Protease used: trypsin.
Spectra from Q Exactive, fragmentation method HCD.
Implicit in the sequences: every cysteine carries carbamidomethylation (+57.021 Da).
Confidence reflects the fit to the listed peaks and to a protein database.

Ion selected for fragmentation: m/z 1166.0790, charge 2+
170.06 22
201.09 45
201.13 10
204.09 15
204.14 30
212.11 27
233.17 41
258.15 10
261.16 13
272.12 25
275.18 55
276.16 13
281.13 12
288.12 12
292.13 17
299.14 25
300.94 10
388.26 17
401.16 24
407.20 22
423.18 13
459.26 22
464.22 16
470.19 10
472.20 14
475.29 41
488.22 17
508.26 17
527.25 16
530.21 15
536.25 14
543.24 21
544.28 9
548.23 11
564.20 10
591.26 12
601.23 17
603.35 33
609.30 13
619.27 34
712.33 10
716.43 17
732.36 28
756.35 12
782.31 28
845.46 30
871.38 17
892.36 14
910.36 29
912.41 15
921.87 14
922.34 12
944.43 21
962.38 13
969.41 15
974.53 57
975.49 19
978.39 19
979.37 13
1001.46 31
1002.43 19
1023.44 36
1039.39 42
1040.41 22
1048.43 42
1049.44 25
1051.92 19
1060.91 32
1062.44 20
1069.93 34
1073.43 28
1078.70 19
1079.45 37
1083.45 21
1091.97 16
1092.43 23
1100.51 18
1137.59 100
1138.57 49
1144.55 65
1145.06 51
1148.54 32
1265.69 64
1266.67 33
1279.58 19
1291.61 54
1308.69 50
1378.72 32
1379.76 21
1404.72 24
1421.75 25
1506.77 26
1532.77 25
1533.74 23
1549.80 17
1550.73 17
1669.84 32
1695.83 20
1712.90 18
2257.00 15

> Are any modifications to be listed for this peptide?
Yes (carbamylation on K10).

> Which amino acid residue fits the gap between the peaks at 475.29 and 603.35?
The spacing of 128.06 matches glutamine (Q), whose residue mass is 128.06.

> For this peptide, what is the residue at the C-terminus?
K (lysine).

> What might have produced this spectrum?
AEAESMYQIK[+43.0058]YEELQSLAGK (90%)

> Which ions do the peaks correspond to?
201.09 -> b2, 204.14 -> y2, 258.15 -> y3-NH3, 272.12 -> b3, 275.18 -> y3, 388.26 -> y4, 401.16 -> b4, 470.19 -> b5-H2O, 475.29 -> y5, 601.23 -> b6-H2O, 603.35 -> y6, 716.43 -> y7, 782.31 -> b7, 845.46 -> y8, 892.36 -> b8-H2O, 910.36 -> b8, 974.53 -> y9, 1023.44 -> b9, 1137.59 -> y10, 1308.69 -> y11, 1404.72 -> y12-NH3, 1421.75 -> y12, 1532.77 -> y13-NH3, 1549.80 -> y13, 1695.83 -> y14-NH3, 1712.90 -> y14

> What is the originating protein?
Keratin, type II cytoskeletal 8 (KRT8, P05787), residues 276 to 295.

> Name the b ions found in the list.
b2, b3, b4, b7, b8 and b9.

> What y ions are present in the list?
y2, y3, y4, y5, y6, y7, y8, y9, y10, y11, y12, y13 and y14.

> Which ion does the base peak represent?
Peak m/z 1137.59 -> y10: the last 10 residues (YEELQSLAGK), charge 1+.